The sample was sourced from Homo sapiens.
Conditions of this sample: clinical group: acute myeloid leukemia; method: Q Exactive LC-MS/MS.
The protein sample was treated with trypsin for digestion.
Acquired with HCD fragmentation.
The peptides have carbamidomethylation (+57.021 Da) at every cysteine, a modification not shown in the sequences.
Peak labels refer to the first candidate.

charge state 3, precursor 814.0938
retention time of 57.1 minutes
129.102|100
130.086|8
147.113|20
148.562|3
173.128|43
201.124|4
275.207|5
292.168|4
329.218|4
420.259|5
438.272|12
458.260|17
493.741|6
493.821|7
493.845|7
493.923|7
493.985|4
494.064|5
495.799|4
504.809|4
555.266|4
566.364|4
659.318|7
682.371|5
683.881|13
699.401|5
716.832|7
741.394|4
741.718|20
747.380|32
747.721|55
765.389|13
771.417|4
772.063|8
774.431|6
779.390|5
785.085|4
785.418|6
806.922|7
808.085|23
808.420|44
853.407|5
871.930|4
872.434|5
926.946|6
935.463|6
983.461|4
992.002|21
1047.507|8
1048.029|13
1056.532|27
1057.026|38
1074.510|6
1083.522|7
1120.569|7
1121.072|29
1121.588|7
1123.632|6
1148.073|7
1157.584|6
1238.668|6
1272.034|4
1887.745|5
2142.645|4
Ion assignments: y1-H2O 129.102; y1-NH3 130.086; y1 147.113; a2 173.128; b2 201.124; y2 275.207; b3 329.218; y3-H2O 420.259; y3 438.272; b4 458.260; y8-H2O^2 495.799; y8^2 504.809; y4 566.364; b11^2 659.318; b6-NH3 682.371; y11^2 683.881; b6 699.401; b12^2 716.832; y12^2 741.394; y18^3 747.380; y18^3 isotope 747.721; y19^3 785.085; y19^3 isotope 785.418; y13^2 806.922; prec-H2O^3 808.085; prec-NH3^3 808.420; y15-NH3^2 926.946; y15^2 935.463; y16^2 992.002; y17-H2O^2 1047.507; y17-NH3^2 1048.029; y17^2 1056.532; y17^2 isotope 1057.026; b9 1074.510; b18^2 1083.522; y18^2 1120.569; y9 1123.632; y10 1238.668
Peptide call: SLKELQEMDKDDESLIKYKK
Confidence: very strong
Mods: none
Elemental formula: C106H178N26O37S
Precursor mass error: +1.2 ppm
Explained intensity: 76%
Source protein: Rho GDP-dissociation inhibitor 2 (ARHGDIB, P52566)
Protein positions: 31-50
Organism: Homo sapiens
Residues whose order the peaks leave open: E13-I16